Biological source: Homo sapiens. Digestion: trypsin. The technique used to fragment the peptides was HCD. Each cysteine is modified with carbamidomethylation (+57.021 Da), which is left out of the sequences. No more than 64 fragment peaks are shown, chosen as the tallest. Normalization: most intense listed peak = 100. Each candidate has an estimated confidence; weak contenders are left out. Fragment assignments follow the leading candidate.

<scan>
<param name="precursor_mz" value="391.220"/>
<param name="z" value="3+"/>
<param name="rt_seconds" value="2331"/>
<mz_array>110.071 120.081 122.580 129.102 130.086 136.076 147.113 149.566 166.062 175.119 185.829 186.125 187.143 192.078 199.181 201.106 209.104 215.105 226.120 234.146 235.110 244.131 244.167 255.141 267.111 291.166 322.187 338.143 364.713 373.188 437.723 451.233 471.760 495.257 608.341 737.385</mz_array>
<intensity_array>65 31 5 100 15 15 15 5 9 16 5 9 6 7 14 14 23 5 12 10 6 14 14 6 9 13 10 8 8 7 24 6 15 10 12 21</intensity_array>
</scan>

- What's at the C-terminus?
  K, that is, lysine.

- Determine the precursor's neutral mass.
  1170.638 Da [(m/z − 1.00728) × 3].

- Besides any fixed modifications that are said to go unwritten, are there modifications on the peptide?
  None to report.

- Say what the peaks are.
  y1 = 147.113, y2 = 234.146, y3 = 291.166, y5 = 495.257, y6 = 608.341, y7 = 737.385, y8 2+ = 437.723, y1-H2O = 129.102, y1-NH3 = 130.086, a2 = 199.181, int AH = 209.104, int HE = 267.111, int LAH = 322.187, int LAHE = 451.233, immonium H = 110.071, immonium F = 120.081

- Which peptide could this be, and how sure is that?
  {"LLAHEIGFGSK": "99%"}

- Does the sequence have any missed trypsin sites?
  No.

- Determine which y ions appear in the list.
  y1, y2, y3, y5, y6, y7 and y8.

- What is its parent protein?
  Parkinson disease protein 7 (PARK7, Q99497), residues 112 to 122.